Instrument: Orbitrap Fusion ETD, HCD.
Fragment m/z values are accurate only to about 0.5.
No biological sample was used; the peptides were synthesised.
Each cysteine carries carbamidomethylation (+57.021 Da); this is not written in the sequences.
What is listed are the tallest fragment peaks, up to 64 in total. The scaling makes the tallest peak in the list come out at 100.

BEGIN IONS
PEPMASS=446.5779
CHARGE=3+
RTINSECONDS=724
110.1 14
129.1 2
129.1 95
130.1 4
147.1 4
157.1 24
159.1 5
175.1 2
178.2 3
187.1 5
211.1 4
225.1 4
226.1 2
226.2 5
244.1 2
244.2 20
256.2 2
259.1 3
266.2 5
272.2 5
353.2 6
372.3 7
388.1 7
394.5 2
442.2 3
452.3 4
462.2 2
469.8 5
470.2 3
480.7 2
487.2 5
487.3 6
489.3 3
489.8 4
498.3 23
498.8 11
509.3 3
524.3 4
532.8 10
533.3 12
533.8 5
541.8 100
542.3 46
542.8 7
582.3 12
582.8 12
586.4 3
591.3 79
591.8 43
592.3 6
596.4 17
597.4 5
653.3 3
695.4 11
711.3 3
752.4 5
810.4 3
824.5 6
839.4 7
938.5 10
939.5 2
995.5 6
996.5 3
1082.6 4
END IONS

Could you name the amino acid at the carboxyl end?
Lysine, K.

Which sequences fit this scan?
ERGEAGIPGVPGAK
Est. probability: 90%

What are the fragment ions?
110.1: y2(2+); 129.1: y1-18; 147.1: y1; 272.2: b5(2+); 372.3: y4; 498.3: y11(2+); 532.8: b11(2+); 582.3: b6-18; 695.4: b7-18; 810.4: b8; 938.5: a10; 995.5: y11; 996.5: y11+i

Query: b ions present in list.
b5, b8 and b11.

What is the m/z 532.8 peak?
Identity of m/z 532.8: b11(2+) - the first 11 residues (ERGEAGIPGVP), charge 2+.

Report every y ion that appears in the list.
y1, y2, y4 and y11.